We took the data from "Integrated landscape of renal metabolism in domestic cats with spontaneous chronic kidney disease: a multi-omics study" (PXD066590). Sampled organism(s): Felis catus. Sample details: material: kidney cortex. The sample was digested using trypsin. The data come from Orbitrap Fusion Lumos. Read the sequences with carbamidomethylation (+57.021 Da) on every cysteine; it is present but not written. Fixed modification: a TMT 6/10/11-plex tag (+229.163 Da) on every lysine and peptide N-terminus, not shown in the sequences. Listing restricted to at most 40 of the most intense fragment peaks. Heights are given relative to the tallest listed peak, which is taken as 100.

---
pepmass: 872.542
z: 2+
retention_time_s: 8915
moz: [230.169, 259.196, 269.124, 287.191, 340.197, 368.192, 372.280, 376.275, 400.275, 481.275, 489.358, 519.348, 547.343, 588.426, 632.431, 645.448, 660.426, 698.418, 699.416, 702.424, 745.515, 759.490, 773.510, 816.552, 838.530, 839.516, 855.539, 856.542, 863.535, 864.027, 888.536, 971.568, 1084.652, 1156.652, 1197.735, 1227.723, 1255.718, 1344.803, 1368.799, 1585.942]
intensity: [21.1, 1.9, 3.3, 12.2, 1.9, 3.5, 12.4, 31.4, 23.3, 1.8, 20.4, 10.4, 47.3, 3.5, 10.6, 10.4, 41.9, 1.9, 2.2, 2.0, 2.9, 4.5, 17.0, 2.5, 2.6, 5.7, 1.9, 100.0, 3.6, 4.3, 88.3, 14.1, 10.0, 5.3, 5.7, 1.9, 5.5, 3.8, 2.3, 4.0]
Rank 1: GLFIIDPNGVIK
Est. probability: 99%
Also possible: none
PTMs: only the fixed ones | Molecular formula: C77[13C]8H140N16[15N]2O20 | Explained intensity: 97% | Species: Felis catus | Neutral mass: 1743.069 Da
Peak assignments: 856.542 y6, 888.536 b6, 547.343 b3, 660.426 b4, 376.275 y1, 400.275 b2, 230.169 cleaved tag, 489.358 y2, 773.510 b5, 971.568 y7, 372.280 a2, 287.191 b1, 632.431 a4, 519.348 a3, 645.448 y4, 1084.652 y8, 1197.735 y9, 839.516 y6-NH3, 1255.718 b10, 1156.652 b9, 759.490 y5, 864.027 parent-NH3^2, 1344.803 y10, 863.535 parent-H2O^2, 368.192 int(PNGV), 588.426 y3, 269.124 int(PNG), 745.515 a5, 1368.799 b11, 1227.723 a10, 259.196 a1, 481.275 int(PNGVI)